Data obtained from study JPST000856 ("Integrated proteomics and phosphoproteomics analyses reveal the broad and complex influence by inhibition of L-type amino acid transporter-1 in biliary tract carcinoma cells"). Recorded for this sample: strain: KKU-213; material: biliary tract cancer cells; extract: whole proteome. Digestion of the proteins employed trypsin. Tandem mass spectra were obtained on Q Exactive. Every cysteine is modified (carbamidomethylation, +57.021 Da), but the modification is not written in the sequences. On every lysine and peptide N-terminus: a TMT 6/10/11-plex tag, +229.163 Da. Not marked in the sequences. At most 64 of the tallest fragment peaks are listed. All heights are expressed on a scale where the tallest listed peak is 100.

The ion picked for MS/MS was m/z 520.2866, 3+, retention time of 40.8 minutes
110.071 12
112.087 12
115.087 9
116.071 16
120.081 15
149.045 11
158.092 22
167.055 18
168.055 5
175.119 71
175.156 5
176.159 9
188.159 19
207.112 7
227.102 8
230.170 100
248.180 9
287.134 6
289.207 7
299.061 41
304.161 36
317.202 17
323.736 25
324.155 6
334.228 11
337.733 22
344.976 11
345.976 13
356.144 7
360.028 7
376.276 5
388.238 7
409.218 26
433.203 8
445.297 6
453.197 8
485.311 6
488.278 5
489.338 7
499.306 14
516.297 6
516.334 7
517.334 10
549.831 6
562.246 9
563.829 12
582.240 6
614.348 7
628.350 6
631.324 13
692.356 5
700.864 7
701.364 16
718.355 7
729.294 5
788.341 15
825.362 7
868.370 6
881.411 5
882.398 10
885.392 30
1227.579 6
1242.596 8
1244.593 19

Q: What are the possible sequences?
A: SKPPEEEER
Chance of being right: 99%

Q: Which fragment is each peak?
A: 112.087 is imm. R-NH3, 158.092 is y1-NH3, 175.119 is y1, 230.170 is intact tag, 287.134 is y2-NH3, 289.207 is a1, 304.161 is y2, 317.202 is b1, 324.155 is PPE internal, 337.733 is b2^2, 356.144 is PEE internal, 433.203 is y3, 453.197 is PPEE internal, 499.306 is b5^2, 562.246 is y4, 563.829 is b6^2, 582.240 is PPEEE internal, 628.350 is b7^2, 788.341 is y6, 868.370 is y7-NH3, 885.392 is y7

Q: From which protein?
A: Integrator complex subunit 13 (INTS13, Q9NVM9), residues 562 to 570.